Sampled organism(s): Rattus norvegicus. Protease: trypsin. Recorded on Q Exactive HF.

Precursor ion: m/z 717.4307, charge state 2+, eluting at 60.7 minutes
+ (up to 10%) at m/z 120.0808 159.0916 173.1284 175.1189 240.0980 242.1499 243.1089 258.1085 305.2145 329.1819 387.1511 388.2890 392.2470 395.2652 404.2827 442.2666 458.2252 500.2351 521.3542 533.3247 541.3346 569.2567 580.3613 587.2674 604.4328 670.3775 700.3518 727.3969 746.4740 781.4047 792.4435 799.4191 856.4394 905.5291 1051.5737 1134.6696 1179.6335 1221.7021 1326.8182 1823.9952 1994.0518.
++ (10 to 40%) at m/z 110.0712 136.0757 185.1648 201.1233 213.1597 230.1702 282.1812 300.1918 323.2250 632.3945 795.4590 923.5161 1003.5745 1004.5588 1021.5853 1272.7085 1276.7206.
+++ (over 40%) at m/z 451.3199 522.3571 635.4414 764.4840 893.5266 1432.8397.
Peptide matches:
* VLSLQEEIAK[TMTpro] (0.99)
Chemical formula: C58[13C]7H113N13[15N]2O20 | Theoretical neutral mass: 1432.8462 Da | Mass error: +0.5 ppm | Explained intensity: 63% | Cleavages seen: 8 of 9 | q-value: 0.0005 | Taxon: Rattus norvegicus | Order not shown by the fragments: V1-L2
Annotation: 173.1284: internal LS-CO, 185.1648: a2, 201.1233: internal LS, 213.1597: b2, 240.0980: internal QE-H2O, 242.1499: internal LQ, 258.1085: internal QE, 282.1812: b3-H2O, 300.1918: b3, 305.2145: tag ion, 329.1819: internal SLQ, 387.1511: internal QEE, 395.2652: b4-H2O, 442.2666: internal LSLQ, 451.3199: y1, 458.2252: internal SLQE, 500.2351: internal LQEE, 522.3571: y2, 541.3346: b5, 635.4414: y3, 670.3775: b6, 746.4740: y4-H2O, 764.4840: y4, 781.4047: b7-H2O, 799.4191: b7, 893.5266: y5, 1003.5745: y6-H2O, 1004.5588: y6-NH3, 1021.5853: y6, 1134.6696: y7, 1221.7021: y8